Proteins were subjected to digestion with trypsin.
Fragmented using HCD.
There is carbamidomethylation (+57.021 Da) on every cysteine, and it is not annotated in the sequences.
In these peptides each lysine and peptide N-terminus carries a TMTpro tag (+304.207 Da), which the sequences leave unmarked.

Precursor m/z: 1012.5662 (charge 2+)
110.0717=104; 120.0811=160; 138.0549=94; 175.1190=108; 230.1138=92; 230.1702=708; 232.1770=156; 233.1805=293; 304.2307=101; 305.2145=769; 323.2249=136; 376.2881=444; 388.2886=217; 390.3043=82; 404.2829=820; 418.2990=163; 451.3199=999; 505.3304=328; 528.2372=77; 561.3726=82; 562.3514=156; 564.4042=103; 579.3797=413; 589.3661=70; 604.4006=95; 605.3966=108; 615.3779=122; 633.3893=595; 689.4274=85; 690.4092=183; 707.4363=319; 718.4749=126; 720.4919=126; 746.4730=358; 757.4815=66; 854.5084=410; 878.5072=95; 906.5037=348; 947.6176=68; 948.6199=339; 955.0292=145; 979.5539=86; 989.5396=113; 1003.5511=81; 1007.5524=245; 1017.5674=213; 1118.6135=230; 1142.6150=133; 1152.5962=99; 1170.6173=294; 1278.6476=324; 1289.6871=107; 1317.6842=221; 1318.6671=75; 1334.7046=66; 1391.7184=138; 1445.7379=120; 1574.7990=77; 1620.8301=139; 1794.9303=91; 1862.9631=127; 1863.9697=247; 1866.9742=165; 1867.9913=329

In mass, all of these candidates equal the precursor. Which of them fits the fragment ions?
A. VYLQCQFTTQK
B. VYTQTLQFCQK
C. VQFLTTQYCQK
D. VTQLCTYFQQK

Chosen: D (VTQLCTYFQQK).

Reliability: firm
Peaks accounted for:
120.08	imm(F)
230.11	int. TQ
305.21	cleaved tag
376.29	a1+
404.28	b1+
451.32	y1+
505.33	b2+
562.35	y2-NH3+
579.38	y2+
605.40	a3+
615.38	b3-H2O+
633.39	b3+
689.43	y3-H2O+
690.41	y3-NH3+
707.44	y3+
718.47	a4+
746.47	b4+
854.51	y4+
878.51	a5+
906.50	b5+
979.55	a6+
989.54	b6-H2O+
1003.55	prec-H2O++
1007.55	b6+
1017.57	y5+
1118.61	y6+
1142.62	a7+
1152.60	b7-H2O+
1170.62	b7+
1278.65	y7+
1289.69	a8+
1317.68	b8+
1445.74	b9+
1620.83	y10+